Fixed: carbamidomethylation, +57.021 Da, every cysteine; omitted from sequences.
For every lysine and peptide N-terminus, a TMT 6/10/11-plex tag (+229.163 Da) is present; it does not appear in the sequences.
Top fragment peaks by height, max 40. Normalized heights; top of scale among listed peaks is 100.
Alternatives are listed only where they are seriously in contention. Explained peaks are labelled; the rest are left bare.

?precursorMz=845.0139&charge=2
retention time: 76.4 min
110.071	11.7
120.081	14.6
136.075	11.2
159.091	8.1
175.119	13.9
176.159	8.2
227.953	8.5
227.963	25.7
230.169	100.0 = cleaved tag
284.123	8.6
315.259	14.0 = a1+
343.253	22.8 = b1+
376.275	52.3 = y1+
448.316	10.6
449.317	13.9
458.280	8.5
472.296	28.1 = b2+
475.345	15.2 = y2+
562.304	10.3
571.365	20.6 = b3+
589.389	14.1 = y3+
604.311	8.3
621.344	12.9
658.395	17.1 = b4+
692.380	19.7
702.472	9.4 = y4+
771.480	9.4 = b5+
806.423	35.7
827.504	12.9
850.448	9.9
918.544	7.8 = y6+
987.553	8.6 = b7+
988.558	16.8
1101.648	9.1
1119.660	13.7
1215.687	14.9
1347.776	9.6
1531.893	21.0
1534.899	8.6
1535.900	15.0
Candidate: LEVSISELNVK
Confidence: 0.99
Could also be: nothing close
Mods: only the fixed ones; Precursor error: +0.4 ppm; Matched intensity: 47%; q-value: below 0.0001; From protein: Paramyosin, long form (Prm, P35415); Protein positions: 181-191; Species: Drosophila melanogaster; Residues whose order the peaks leave open: S6-E7

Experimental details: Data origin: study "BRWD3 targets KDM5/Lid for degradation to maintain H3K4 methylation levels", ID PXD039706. Organism: Drosophila melanogaster. Sample conditions: material: embryos; time: 18-24 h after egg laying; extract: anti-HA immunoprecipitation; mixed conditions: BRWD3-HA IP and Oregon-R control IP, 3 replicates each. Proteolysis: trypsin. These are HCD spectra acquired on Orbitrap Fusion.